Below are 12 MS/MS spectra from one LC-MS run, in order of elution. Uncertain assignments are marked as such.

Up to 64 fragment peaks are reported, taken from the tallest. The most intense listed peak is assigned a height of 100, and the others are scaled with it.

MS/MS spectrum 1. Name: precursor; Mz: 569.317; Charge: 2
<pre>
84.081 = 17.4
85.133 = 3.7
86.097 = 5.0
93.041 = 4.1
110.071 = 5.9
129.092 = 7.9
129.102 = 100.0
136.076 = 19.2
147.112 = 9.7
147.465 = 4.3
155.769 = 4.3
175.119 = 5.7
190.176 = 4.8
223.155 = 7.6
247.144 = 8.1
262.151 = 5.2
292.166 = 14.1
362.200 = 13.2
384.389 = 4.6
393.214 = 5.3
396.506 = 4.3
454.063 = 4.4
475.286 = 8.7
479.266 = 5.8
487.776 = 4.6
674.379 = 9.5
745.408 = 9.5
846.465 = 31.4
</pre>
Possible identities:
1. YKTAAQISQK (confident, 99%)
Identified fragments: y_1 (147.112), y_3 (362.200), y_4 (475.286), y_6 (674.379), y_7 (745.408), y_8 (846.465), y_9^2 (487.776), b_2 (292.166), b_3 (393.214), y_1-H2O (129.102), y_9-NH3^2 (479.266), imm. K-NH3 (84.081), imm. L/I (86.097), imm. Y (136.076)

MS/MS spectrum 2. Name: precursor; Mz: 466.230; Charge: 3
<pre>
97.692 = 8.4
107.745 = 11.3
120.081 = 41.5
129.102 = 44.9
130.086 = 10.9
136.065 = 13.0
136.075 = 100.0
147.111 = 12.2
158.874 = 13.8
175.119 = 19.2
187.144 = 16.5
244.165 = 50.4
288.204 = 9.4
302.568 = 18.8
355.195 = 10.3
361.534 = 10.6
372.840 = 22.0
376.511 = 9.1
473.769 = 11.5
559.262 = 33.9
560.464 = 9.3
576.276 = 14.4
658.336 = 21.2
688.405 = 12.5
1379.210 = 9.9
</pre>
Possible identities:
1. KEGNFYVADEPK (probable, 90%)
Identified fragments: y_1 (147.111), y_2 (244.165), y_5 (559.262), y_6 (658.336), b_5 (576.276), y_1-H2O (129.102), y_1-NH3 (130.086), y_3-H2O (355.195), imm. F (120.081), imm. Y (136.075)

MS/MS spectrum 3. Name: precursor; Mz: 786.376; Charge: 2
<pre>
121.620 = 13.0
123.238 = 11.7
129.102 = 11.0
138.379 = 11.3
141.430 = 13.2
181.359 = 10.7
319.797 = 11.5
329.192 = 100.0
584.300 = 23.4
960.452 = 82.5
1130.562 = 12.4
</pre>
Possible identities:
1. APSGEGLPAQGYDPGR (possible, 60%)
Identified fragments: y_3 (329.192), y_9 (960.452), y_11 (1130.562)

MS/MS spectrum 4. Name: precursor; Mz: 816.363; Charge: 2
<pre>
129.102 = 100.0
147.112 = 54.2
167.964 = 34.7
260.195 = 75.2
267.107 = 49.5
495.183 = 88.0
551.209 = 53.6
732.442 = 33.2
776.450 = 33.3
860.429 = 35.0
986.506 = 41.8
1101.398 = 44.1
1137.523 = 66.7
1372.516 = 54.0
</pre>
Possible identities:
1. (ac)-ADEHYNAEEAAEIK (probable, 90%)
Identified fragments: y_1 (147.112), y_2 (260.195), y_8 (860.429), y_10 (1137.523), b_4 (495.183), b_9 (1101.398), b_9^2 (551.209), b_12 (1372.516), y_1-H2O (129.102), internal-EH (267.107)

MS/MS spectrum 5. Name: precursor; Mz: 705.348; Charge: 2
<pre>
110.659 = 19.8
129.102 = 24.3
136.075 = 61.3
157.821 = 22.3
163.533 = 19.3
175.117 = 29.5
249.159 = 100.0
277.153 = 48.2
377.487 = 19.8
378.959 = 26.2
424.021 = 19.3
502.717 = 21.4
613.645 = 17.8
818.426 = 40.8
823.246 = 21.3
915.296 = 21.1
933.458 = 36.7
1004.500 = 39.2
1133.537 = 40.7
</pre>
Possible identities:
1. LYEADSTNLEVR (probable, 90%)
Identified fragments: y_1 (175.117), y_7 (818.426), y_8 (933.458), y_9 (1004.500), y_10 (1133.537), b_2 (277.153), a_2 (249.159), imm. Y (136.075)

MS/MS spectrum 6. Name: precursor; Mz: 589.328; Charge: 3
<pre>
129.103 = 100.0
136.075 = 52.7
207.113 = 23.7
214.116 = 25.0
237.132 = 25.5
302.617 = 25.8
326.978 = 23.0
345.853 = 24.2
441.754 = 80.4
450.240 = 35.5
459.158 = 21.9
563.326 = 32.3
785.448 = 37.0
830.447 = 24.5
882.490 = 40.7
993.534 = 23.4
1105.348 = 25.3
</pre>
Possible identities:
1. VNVHIPSHPPVLDSVR (probable, 90%)
Identified fragments: y_7 (785.448), y_8 (882.490), y_8^2 (441.754), b_2 (214.116), b_4 (450.240), b_5 (563.326), internal-VH (237.132)

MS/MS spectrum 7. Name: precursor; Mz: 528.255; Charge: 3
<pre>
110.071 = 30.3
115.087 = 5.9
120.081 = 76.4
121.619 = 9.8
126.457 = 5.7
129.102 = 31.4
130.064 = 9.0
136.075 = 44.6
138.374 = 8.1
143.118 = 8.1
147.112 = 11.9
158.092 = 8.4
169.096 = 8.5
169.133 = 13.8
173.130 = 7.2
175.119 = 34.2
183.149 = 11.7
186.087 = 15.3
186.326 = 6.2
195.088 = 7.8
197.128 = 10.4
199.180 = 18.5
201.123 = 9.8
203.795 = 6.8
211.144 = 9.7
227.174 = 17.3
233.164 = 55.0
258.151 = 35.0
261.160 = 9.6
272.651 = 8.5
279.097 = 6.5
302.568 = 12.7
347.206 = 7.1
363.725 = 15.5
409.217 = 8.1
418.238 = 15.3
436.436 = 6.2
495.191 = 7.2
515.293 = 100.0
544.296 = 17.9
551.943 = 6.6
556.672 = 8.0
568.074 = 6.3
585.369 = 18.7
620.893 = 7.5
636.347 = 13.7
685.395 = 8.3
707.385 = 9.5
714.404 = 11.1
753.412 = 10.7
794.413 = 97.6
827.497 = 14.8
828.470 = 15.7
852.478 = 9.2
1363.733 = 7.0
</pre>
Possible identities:
1. NAFTGEYDAVPATAR (probable, 90%)
Identified fragments: y_1 (175.119), y_3 (347.206), y_4 (418.238), y_5 (515.293), y_5^2 (258.151), y_7 (685.395), b_2 (186.087), a_2 (158.092), imm. F (120.081), imm. Y (136.075)

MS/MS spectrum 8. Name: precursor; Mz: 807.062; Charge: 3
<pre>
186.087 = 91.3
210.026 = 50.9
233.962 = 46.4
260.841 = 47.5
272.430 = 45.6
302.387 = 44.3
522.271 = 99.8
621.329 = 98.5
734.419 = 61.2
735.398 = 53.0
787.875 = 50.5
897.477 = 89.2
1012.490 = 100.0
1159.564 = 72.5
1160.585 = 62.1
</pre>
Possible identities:
1. NADNVDKVM(ox)EKFDYIVYPSR (probable, 90%)
Identified fragments: y_4 (522.271), y_5 (621.329), y_6 (734.419), y_7 (897.477), y_8 (1012.490), y_9 (1159.564), b_2 (186.087)

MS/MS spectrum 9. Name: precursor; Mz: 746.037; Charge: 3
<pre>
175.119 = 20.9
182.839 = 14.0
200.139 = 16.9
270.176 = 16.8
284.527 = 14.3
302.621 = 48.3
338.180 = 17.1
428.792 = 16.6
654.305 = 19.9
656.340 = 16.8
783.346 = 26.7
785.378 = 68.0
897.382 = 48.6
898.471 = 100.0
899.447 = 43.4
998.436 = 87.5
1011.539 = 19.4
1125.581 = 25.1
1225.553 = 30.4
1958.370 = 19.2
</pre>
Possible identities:
1. KGQNDLELINITNENAMYR (confident, 99%)
Identified fragments: y_1 (175.119), y_2 (338.180), y_5 (654.305), y_6 (783.346), y_7 (897.382), y_8 (998.436), y_10 (1225.553), b_6 (656.340), b_7 (785.378), b_8 (898.471), b_9 (1011.539), b_10 (1125.581)

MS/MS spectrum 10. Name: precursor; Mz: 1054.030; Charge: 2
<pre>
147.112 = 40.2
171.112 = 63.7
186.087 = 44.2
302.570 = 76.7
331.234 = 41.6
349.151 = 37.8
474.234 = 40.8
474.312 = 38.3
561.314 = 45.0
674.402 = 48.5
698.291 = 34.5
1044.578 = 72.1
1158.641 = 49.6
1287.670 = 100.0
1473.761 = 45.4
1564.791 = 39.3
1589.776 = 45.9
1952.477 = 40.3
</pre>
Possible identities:
1. AVANYDSVENGEAIIETAIK (probable, 90%)
Identified fragments: y_1 (147.112), y_3 (331.234), y_5 (561.314), y_6 (674.402), y_10 (1044.578), y_11 (1158.641), y_12 (1287.670), y_14 (1473.761), b_2 (171.112), internal-AN (186.087)

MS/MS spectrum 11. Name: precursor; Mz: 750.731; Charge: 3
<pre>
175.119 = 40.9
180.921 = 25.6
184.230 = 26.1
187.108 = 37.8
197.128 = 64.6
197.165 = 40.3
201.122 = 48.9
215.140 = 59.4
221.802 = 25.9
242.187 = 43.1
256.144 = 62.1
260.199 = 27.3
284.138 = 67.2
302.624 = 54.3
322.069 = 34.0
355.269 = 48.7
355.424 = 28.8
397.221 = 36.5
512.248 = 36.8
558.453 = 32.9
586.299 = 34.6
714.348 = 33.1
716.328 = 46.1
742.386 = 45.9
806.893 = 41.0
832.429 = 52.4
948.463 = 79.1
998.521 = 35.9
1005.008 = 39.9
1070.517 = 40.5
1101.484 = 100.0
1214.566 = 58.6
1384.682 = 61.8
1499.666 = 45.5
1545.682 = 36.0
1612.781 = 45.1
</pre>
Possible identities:
1. KLLPWLDGLLDEDERYFK (probable, 90%)
Identified fragments: y_5 (742.386), y_8 (1101.484), y_9 (1214.566), y_11 (1384.682), y_13 (1612.781), y_13^2 (806.893), y_15^2 (948.463), y_16^2 (1005.008), b_2 (242.187), b_3 (355.269), internal-LPW (397.221), internal-PWLD (512.248)

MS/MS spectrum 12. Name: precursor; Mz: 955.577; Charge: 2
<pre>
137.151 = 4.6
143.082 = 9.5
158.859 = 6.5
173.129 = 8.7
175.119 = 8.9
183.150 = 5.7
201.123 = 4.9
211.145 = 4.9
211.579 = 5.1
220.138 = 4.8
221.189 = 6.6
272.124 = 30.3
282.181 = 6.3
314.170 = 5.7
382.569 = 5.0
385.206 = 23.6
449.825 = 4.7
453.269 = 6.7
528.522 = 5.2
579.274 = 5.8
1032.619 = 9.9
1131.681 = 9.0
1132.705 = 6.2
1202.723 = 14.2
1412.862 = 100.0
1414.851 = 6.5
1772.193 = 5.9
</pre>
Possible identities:
1. AAELLPIAVQQLYVLLR (confident, 99%)
Identified fragments: y_1 (175.119), y_8 (1032.619), y_9 (1131.681), y_10 (1202.723), y_12 (1412.862), b_2 (143.082), b_3 (272.124), b_4 (385.206), internal-LP-CO (183.150), internal-LP (211.145), internal-PIA (282.181), internal-AEL (314.170), internal-ELLP (453.269)

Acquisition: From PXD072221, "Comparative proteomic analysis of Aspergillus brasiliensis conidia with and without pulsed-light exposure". Sample organism: Aspergillus brasiliensis CBS 101740. Proteins were proteolysed with trypsin. Instrument | Q Exactive HF.